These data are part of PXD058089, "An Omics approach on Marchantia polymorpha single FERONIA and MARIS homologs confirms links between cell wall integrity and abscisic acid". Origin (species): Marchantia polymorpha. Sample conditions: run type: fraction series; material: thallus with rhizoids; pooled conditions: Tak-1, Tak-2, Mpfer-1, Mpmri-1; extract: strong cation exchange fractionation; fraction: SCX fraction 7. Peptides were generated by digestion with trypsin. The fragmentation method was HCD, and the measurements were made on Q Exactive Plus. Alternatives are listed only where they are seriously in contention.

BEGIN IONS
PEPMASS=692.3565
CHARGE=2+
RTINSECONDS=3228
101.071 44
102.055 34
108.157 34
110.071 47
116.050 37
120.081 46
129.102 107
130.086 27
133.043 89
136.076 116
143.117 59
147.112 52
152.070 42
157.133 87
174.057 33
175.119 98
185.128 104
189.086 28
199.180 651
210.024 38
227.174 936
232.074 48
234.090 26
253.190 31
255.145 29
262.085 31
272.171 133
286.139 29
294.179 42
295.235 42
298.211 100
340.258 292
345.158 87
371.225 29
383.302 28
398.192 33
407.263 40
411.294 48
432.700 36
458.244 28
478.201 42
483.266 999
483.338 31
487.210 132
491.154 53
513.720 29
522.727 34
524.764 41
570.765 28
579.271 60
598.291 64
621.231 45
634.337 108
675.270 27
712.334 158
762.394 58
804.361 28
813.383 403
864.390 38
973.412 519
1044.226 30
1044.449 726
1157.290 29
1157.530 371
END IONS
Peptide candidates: {"LLLAC(cam)TNDPNPR": "very strong"}
Elemental formula: C58H98N18O19S
Theoretical neutral mass: 1382.6976 Da
Intensity explained: 82%
Bond coverage: 9 of 11
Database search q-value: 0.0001
Neutral mass: 1382.698 Da
Order not fixed by the main ion series: P9-N10
Peak annotations: 175.119 y1; 272.171 y2; 483.266 y4; 598.291 y5; 712.334 y6; 813.383 y7; 973.412 y8; 487.210 y8++; 1044.449 y9; 522.727 y9++; 1157.530 y10; 579.271 y10++; 227.174 b2; 340.258 b3; 411.294 b4; 255.145 y2-NH3; 398.192 y7-H2O++; 478.201 y8-H2O++; 513.720 y9-H2O++; 199.180 a2; 383.302 a4; 157.133 internal-LA-CO; 185.128 internal-LA; 232.074 internal-AC(cam); 234.090 internal-C(cam)T-CO; 262.085 internal-C(cam)T; 298.211 internal-LLA; 345.158 internal-LAC(cam); 458.244 internal-LLAC(cam); 491.154 internal-C(cam)TND; 133.043 immonium C(cam)